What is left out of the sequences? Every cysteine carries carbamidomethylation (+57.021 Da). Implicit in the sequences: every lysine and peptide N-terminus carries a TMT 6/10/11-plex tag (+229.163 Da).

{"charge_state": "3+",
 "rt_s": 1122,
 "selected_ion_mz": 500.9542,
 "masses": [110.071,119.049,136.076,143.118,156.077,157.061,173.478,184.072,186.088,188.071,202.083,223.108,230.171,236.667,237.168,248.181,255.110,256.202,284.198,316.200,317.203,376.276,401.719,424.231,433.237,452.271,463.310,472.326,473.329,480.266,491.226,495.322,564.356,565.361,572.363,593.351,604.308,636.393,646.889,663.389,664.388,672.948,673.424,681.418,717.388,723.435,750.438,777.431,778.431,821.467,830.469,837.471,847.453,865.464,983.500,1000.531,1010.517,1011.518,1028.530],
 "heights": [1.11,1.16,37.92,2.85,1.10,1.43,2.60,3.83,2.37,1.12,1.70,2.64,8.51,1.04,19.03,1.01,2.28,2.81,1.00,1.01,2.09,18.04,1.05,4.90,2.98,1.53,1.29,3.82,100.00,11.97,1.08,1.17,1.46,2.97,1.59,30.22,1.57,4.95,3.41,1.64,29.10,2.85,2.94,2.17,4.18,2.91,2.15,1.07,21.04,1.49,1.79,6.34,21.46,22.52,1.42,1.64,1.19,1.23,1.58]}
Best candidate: SYLANSYPK (prob. 99%)
Mods: only the fixed ones; Formula: C64[13C]8H111N13[15N]2O19; Calculated monoisotopic mass: 1499.8390 Da; Precursor mass error: +1.2 ppm; Intensity explained: 83%; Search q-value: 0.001; Protein's organism: Chlamydomonas reinhardtii; Residues whose order the peaks leave open: none
Explained peaks: 473.33 is y2 | 136.08 is imm. Y | 593.35 is b3 | 664.39 is b4 | 865.46 is b6 | 847.45 is b6-H2O | 778.43 is b5 | 237.17 is y2 2+ | 376.28 is y1 | 480.27 is b2 | 230.17 is tag ion | 837.47 is y5 | 636.39 is y3 | 184.07 is int(NS-H2O) | 565.36 is a3 | 186.09 is int(AN) | 750.44 is a5 | 317.20 is b1 | 202.08 is int(NS) | 1000.53 is a7 | 1028.53 is b7 | 452.27 is a2 | 1011.52 is b7-H2O 13C | 1010.52 is b7-H2O

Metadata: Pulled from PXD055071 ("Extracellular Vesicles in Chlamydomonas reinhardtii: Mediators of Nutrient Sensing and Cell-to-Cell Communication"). Organism of origin: Chlamydomonas reinhardtii. Experimental condition: material: extracellular vesicles from culture medium. Digestion was done with trypsin. Spectra were acquired by HCD fragmentation; the instrument was Orbitrap Fusion.